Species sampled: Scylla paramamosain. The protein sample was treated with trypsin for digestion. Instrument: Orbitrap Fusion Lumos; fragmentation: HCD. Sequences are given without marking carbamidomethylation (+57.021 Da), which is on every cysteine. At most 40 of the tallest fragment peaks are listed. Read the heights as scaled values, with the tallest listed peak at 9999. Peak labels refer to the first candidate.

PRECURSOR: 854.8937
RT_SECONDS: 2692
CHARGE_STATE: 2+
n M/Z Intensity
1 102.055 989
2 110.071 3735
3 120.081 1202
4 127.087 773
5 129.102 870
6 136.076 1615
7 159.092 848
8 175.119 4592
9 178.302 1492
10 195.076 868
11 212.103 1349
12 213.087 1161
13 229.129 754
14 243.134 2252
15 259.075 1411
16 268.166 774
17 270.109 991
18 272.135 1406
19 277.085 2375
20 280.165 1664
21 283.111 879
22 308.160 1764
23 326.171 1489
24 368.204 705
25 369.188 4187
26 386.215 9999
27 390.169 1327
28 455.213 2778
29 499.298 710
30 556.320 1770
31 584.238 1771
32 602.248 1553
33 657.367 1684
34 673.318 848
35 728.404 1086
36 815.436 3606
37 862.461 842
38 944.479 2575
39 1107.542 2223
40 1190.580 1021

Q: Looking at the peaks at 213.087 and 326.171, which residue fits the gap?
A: The distance between the peaks is 113.084, which fits the residue mass of leucine or isoleucine (L/I), 113.084.

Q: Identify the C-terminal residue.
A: That is arginine (R).

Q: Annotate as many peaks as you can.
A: y1 +R (175.119), y3 +PN (386.215), y4 +I (499.298), y5 +G (556.320), y6 +T (657.367), y7 +A (728.404), y8 +S (815.436), y9 +E (944.479), y10 +Y (1107.542), b2 +(pyro)-QT (213.087), b3 +L (326.171), b4 +E (455.213), b5 +M(ox) (602.248), y2-NH3 (272.135), y3-H2O (368.204), y3-NH3 (369.188), y11-CH4SO (1190.580), b2-H2O (195.076), b3-H2O (308.160), b5-H2O (584.238), internal-PN (212.103), internal-LE (243.134), internal-EM(ox)-H2O (259.075), internal-GIP (268.166), internal-EM(ox) (277.085), internal-LEM(ox) (390.169), immonium E (102.055), immonium Y (136.076)

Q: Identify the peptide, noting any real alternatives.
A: (pyro)-QTLEM(ox)YESATGIPNR
Certainty: secure

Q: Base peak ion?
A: That's y3 at m/z 386.215, in other words the last 3 residues (PNR), charge 1+.

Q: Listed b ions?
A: b2, b3, b4 and b5.